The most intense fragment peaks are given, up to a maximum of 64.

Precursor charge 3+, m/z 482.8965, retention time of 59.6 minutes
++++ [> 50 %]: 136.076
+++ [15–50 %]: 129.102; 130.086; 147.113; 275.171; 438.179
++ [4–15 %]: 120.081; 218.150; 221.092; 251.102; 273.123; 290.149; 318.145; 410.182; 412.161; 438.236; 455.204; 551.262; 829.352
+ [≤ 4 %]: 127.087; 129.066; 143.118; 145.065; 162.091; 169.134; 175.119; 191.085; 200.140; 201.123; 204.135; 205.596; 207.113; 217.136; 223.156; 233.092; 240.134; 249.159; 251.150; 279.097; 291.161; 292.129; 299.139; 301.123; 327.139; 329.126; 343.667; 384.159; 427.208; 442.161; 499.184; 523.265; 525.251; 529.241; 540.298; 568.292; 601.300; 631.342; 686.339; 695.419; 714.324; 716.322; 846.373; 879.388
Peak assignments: 147.11 is y_1 | 218.15 is y_2 | 275.17 is y_3 | 438.24 is y_4 | 601.30 is y_5 | 716.32 is y_6 | 879.39 is y_7 | 318.15 is b_2 | 455.20 is b_3 | 568.29 is b_4 | 846.37 is b_6 | 129.10 is y_1-H2O | 130.09 is y_1-NH3 | 200.14 is y_2-H2O | 201.12 is y_2-NH3 | 438.18 is b_3-NH3 | 551.26 is b_4-NH3 | 714.32 is b_5-NH3 | 829.35 is b_6-NH3 | 127.09 is a_1 | 290.15 is a_2 | 427.21 is a_3 | 129.07 is internal-GA | 221.09 is internal-YG | 223.16 is internal-HL-CO | 251.10 is internal-YD-CO | 251.15 is internal-HL | 279.10 is internal-YD | 292.13 is internal-YGA | 384.16 is internal-YYG | 442.16 is internal-YDY | 499.18 is internal-DYYG | 529.24 is internal-HLYD | 136.08 is immonium Y
Likeliest peptide: (+26.02)-QYHLYDYYGAK (0.55)
Neutral mass: 1445.668 Da

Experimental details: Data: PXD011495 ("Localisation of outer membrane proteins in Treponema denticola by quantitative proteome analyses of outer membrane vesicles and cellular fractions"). Sample from Treponema denticola ATCC 35405. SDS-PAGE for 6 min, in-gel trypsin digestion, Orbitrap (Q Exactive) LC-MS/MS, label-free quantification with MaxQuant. The sample: strain: ATCC 35405. The protein sample was treated with trypsin for digestion. Instrument: Q Exactive.